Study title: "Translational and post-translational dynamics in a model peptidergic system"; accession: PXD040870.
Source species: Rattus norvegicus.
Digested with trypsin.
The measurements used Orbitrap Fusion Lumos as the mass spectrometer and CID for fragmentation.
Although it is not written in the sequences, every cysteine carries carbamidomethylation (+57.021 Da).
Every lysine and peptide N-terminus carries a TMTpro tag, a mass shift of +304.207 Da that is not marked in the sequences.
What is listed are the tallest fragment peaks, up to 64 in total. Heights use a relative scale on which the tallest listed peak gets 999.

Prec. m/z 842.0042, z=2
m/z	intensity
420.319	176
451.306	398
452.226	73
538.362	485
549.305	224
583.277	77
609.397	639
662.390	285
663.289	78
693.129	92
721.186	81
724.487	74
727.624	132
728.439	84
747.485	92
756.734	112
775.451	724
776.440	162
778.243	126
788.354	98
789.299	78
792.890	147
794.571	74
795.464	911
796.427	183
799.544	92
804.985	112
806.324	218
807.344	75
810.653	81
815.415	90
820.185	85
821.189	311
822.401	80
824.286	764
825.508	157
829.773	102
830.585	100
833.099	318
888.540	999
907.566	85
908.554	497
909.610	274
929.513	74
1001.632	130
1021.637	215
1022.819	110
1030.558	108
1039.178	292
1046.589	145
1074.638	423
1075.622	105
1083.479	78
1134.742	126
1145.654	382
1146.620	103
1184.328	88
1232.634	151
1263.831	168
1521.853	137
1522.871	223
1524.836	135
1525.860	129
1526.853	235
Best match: DELLLWASK
Conf.: 99%
Modifications: only the fixed ones; Calculated mass: 1681.9900 Da; Mass error: +2.3 ppm; Matched intensity: 46%; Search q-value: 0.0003; Neutral mass: 1681.994 Da; Residues whose order the peaks leave open: D1-E2
Peak assignments:
y1	451.306
y2	538.362
y3	609.397
y4	795.464
y5	908.554
y6	1021.637
y7	1134.742
b2	549.305
b3	662.390
b4	775.451
b5	888.540
b6	1074.638
b7	1145.654